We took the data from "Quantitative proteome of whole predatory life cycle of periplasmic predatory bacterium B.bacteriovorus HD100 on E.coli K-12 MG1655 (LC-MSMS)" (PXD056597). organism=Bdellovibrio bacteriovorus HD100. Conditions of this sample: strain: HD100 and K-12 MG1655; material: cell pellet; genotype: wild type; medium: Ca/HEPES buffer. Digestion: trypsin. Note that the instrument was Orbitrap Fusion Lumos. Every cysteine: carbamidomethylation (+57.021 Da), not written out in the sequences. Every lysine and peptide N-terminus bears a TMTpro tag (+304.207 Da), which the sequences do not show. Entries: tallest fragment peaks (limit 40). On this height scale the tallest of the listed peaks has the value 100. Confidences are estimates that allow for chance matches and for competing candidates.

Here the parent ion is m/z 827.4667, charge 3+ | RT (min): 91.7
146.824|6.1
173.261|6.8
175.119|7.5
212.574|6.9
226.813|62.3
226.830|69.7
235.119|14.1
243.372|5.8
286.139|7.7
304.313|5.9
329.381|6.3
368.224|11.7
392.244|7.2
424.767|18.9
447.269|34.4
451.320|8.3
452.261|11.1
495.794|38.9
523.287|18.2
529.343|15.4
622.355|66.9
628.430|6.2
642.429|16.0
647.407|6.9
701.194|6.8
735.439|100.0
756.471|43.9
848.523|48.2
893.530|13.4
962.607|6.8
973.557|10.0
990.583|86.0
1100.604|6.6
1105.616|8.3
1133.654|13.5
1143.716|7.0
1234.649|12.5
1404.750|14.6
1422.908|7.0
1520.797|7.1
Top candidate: SMVLILDGIEDPHNLGAILR (99%)
PTMs: only the fixed ones; Monoisotopic mass: 2479.3793 Da; Precursor mass error: -0.4 ppm; Share of listed intensity explained: 68%; Bonds covered: 15 of 19; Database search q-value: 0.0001; Source protein: RNA methyltransferase, TrmH family, group (Bd2995, Q6MIZ9); Observed mass: 2479.378 Da; Order not fixed by the main ion series: L6-D7, G16-L19
Ion assignments: y1 at 175.119; y5 at 529.343; y6 at 642.429; y7 at 756.471; y8 at 893.530; y8²⁺ at 447.269; y9 at 990.583; y9²⁺ at 495.794; y10 at 1105.616; y11 at 1234.649; y13 at 1404.750; b1 at 392.244; b2 at 523.287; b3 at 622.355; b4 at 735.439; b5 at 848.523; b8 at 1133.654; y9-NH3 at 973.557; PH internal at 235.119; LDG internal at 286.139